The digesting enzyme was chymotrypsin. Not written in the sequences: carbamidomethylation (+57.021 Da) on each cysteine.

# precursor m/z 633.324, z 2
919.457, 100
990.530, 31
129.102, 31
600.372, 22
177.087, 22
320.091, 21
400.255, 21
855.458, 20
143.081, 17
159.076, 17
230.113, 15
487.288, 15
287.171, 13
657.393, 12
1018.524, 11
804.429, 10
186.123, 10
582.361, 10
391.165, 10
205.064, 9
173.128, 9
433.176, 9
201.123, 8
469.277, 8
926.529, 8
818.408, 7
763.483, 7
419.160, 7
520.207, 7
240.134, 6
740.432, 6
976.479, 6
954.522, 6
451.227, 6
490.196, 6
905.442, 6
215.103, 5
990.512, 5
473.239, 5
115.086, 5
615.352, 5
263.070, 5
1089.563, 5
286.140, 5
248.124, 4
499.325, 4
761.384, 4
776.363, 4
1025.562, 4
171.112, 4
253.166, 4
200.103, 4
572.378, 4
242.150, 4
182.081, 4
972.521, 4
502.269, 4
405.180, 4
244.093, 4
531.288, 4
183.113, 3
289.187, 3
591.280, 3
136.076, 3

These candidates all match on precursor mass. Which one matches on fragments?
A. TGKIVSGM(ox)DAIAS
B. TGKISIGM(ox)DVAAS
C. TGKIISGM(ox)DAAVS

Answer: B

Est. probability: 99%
Peak labels: internal AA-CO at 115.086; internal AA at 143.081; b2 at 159.076; internal IG at 171.112; internal IS-CO at 173.128; y2 at 177.087; internal IS-H2O at 183.113; internal GK at 186.123; internal IS at 201.123; internal GM(ox) at 205.064; internal DV at 215.103; y3-H2O at 230.113; internal VAA at 242.150; y3 at 248.124; internal M(ox)D at 263.070; internal DVA at 286.140; b3 at 287.171; internal GM(ox)D at 320.091; b4 at 400.255; internal SIGM(ox) at 405.180; internal GM(ox)DV at 419.160; internal IGM(ox)D at 433.176; b9-H2O(2+) at 451.227; b5-H2O at 469.277; b5 at 487.288; a6 at 572.378; b6-H2O at 582.361; b6 at 600.372; b7 at 657.393; b8-CH4SO at 740.432; b8 at 804.429; b9-CH4SO at 855.458; b9 at 919.457; b10-CH4SO at 954.522; a10 at 990.530; b10 at 1018.524; b11-CH4SO at 1025.562; b11 at 1089.563